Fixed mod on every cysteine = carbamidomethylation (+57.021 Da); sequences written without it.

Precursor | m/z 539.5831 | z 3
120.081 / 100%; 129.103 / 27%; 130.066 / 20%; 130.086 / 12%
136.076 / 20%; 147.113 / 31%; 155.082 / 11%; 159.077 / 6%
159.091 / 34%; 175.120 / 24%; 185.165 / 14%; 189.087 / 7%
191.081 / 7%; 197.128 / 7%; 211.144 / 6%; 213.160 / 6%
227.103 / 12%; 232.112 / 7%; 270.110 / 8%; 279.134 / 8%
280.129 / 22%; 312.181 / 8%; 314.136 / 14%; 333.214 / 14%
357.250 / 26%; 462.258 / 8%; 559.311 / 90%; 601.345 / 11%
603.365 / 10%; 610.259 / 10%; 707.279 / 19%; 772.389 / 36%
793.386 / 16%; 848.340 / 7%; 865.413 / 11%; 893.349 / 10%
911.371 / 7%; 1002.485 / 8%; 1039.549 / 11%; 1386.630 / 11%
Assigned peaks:
| m/z | ion |
|---|---|
| 120.081 | imm F |
| 129.103 | y1-H2O |
| 130.086 | y1-NH3 |
| 147.113 | y1 |
| 159.091 | imm W |
| 227.103 | int(PE) |
| 314.136 | int(PES) |
| 333.214 | y3 |
| 462.258 | y4 |
| 559.311 | y5 |
| 707.279 | b6-H2O |
| 911.371 | b7 |
ID: ENEHTNWFPESVK
Reliability: 0.90
Mods: none; Formula: C72H101N19O24; Calculated mass: 1615.7267 Da; Intensity explained: 51%; Cleavages seen: 5 of 12; Species: Streptomyces rimosus; Observed mass: 1615.727 Da

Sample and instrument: The sample was prepared from Streptomyces rimosus subsp. rimosus. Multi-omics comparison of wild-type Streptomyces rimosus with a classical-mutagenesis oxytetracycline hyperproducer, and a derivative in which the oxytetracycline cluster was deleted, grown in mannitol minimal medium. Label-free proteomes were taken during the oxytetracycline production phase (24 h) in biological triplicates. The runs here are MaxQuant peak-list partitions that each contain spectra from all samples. The sample: material: cells. Proteins were cut into peptides with trypsin. Acquisition was done on Q Exactive HF. Multiply charged fragments may be listed at their singly charged m/z, since the data were charge-deconvoluted.